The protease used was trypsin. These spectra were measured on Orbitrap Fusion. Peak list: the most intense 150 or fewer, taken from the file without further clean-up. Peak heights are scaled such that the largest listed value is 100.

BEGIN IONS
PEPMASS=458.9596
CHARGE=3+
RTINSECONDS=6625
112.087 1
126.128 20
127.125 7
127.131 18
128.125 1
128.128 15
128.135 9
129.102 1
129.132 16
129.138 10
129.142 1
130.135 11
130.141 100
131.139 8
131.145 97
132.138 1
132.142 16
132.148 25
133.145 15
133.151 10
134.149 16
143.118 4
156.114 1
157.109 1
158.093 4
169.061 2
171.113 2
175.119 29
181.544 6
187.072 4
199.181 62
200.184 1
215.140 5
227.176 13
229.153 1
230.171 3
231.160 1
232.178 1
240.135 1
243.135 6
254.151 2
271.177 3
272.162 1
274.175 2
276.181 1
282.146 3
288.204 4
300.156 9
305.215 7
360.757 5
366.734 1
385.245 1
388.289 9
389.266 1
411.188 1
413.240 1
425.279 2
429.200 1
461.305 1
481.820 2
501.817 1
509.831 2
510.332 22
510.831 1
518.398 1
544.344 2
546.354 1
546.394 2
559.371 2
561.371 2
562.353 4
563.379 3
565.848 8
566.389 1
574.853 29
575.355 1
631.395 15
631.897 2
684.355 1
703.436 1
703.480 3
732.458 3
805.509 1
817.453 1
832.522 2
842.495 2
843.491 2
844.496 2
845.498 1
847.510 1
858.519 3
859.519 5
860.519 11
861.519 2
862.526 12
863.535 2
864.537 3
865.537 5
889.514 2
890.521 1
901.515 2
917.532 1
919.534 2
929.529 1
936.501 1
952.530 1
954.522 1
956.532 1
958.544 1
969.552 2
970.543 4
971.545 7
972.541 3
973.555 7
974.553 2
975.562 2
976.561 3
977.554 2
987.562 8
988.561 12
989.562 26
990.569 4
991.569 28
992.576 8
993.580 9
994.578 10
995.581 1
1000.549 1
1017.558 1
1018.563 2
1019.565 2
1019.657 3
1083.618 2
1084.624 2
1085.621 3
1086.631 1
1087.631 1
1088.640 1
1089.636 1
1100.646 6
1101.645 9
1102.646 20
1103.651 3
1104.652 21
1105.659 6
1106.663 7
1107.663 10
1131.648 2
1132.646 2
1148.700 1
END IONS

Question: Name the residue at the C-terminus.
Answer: R, that is, arginine.

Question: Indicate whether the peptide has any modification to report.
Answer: Yes, the peptide carries a TMTpro tag on K7.

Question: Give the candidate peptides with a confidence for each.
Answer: ILEGLEK(tmtpro)LR 0.99

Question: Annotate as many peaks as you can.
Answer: {"175.119": "y1", "288.204": "y2", "360.757": "y3^2", "425.279": "y4^2", "481.820": "y5^2", "1019.657": "y6", "510.332": "y6^2", "1148.700": "y7", "574.853": "y7^2", "631.395": "y8^2", "227.176": "b2", "413.240": "b4", "544.344": "b7^2", "157.109": "y1-H2O", "158.093": "y1-NH3", "271.177": "y2-NH3", "703.480": "y3-NH3", "832.522": "y4-NH3", "501.817": "y6-NH3^2", "565.848": "y7-H2O^2", "199.181": "a2", "385.245": "a4", "282.146": "internal LEG-H2O", "300.156": "internal LEG", "429.200": "internal EGLE", "732.458": "internal GLEK(tmtpro)", "112.087": "R-NH3 immonium", "305.215": "cleaved tag", "126.128": "reporter", "127.125": "reporter", "127.131": "reporter", "128.125": "reporter", "128.128": "reporter", "128.135": "reporter", "129.132": "reporter", "129.138": "reporter", "129.142": "reporter", "130.135": "reporter", "130.141": "reporter", "131.139": "reporter", "131.145": "reporter", "132.138": "reporter", "132.142": "reporter", "132.148": "reporter", "133.145": "reporter", "133.151": "reporter", "134.149": "reporter", "200.184": "a2+i", "510.831": "y6^2+i", "575.355": "y7^2+i", "631.897": "y8^2+i"}

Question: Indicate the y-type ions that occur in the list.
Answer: y1, y2, y3, y4, y5, y6, y7 and y8.

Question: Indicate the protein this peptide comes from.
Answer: Microtubule-associated protein 1A (Map1a, Q9QYR6), residues 276 to 284.

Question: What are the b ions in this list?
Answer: b2, b4 and b7.

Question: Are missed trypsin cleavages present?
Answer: The chain stayed uncut after K7, which makes 1.